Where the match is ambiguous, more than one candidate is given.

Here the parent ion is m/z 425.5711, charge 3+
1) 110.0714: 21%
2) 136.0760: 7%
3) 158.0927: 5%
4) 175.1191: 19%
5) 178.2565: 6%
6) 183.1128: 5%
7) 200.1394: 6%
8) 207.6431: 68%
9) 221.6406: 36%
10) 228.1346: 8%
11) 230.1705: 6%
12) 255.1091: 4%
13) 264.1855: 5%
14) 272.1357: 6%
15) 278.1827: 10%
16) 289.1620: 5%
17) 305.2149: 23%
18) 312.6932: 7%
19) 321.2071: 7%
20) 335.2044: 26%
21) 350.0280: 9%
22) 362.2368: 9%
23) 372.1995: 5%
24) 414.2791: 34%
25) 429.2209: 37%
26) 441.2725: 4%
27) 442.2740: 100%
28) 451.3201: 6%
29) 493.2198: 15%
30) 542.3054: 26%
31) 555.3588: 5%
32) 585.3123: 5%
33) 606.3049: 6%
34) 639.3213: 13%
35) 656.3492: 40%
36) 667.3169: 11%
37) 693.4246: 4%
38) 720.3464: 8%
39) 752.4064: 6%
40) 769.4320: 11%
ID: [TMTpro]-HLNLGM[Oxidation]NR [99%]
PTMs: a TMTpro tag on the N-terminus and oxidation on M6 | Theoretical neutral mass: 1273.6886 Da | Bond coverage: 6 of 7 | Protein: Ras suppressor protein 1 (Rsu1, Q01730) | Location: 90-97 | Taxon: Mus musculus | Measured neutral mass: 1273.691 Da | Residues the ladder does not order: G5-M6
Matched peaks: 110.0714 -> imm(H), 158.0927 -> y1-NH3+, 175.1191 -> y1+, 200.1394 -> int LN-CO, 221.6406 -> b1++, 228.1346 -> int LN, 272.1357 -> y2-NH3+, 278.1827 -> b2++, 289.1620 -> y2+, 305.2149 -> intact tag, 335.2044 -> b3++, 372.1995 -> y3-CH4SO+, 414.2791 -> a1+, 429.2209 -> y4-CH4SO+, 442.2740 -> b1+, 493.2198 -> y4+, 542.3054 -> y5-CH4SO+, 555.3588 -> b2+, 606.3049 -> y5+, 656.3492 -> y6-CH4SO+, 720.3464 -> y6+, 769.4320 -> y7-CH4SO+

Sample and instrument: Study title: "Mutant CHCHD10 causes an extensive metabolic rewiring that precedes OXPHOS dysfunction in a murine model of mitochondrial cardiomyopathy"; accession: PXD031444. The material is from Mus musculus. Sample conditions: material: heart. The peptides come from proteins digested with trypsin. Instrument and fragmentation method: Orbitrap Fusion Lumos, HCD.